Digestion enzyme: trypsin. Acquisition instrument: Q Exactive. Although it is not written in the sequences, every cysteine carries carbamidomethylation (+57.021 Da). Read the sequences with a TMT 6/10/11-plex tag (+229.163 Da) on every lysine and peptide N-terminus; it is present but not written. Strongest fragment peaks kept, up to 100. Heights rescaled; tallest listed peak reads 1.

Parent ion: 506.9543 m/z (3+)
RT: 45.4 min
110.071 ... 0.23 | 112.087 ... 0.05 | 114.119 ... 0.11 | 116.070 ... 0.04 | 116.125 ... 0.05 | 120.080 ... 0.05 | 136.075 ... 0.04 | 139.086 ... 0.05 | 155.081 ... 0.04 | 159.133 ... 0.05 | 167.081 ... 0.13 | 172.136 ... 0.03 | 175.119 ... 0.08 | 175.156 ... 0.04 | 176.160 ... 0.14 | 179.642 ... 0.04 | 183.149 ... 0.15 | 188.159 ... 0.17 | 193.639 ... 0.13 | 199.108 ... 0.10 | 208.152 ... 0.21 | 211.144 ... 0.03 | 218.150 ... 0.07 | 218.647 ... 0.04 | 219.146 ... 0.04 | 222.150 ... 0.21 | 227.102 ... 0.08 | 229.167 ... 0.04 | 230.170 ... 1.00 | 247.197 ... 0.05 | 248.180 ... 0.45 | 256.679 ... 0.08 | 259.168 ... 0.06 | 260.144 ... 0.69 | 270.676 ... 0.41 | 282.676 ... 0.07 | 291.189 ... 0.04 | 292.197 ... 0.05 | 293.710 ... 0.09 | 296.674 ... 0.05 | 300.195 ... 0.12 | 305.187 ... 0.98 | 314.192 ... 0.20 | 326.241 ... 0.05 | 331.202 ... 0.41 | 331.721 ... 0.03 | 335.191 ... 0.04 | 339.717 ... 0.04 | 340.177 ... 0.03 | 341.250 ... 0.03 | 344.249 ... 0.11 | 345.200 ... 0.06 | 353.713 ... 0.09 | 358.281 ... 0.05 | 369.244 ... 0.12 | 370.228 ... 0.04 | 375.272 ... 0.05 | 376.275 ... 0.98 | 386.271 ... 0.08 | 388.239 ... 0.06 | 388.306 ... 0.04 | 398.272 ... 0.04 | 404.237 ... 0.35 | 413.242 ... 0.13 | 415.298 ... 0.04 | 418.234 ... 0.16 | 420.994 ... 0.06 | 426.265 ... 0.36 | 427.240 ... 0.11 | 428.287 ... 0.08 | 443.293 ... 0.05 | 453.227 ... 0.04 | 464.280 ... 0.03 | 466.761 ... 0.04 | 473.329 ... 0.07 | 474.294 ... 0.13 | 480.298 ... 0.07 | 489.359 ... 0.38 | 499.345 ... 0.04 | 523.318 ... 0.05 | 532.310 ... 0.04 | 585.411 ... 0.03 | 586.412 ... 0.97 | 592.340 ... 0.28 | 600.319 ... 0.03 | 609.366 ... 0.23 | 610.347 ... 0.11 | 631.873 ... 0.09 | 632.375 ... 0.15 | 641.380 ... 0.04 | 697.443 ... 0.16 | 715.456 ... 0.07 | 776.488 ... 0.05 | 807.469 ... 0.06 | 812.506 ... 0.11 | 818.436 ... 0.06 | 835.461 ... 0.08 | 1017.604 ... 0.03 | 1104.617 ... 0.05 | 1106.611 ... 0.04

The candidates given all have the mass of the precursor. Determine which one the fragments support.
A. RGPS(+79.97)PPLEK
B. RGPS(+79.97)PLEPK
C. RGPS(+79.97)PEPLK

The answer is C. Totals of matched b and y ions: 8 for A, 9 for B and 11 for C.

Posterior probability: 0.99
Assignments: 112.087 (Imm-R-NH3) | 155.081 (internal GP) | 183.149 (internal PL-CO) | 193.639 (b1++) | 199.108 (internal PE-CO) | 211.144 (internal PL) | 222.150 (b2++) | 227.102 (internal PE) | 230.170 (whole tag) | 270.676 (b3++) | 293.710 (y3++) | 305.187 (b4-H3PO4++) | 353.713 (b5-H3PO4++) | 376.275 (y1+) | 386.271 (b1+) | 415.298 (a2+) | 418.234 (b6-H3PO4++) | 426.265 (b2-NH3+) | 443.293 (b2+) | 466.761 (b7-H3PO4++) | 474.294 (precursor-H3PO4+++) | 489.359 (y2+) | 523.318 (b3-NH3+) | 586.412 (y3+) | 609.366 (b4-H3PO4+) | 697.443 (y4-H2O+) | 715.456 (y4+) | 812.506 (y5+) | 835.461 (b6-H3PO4+)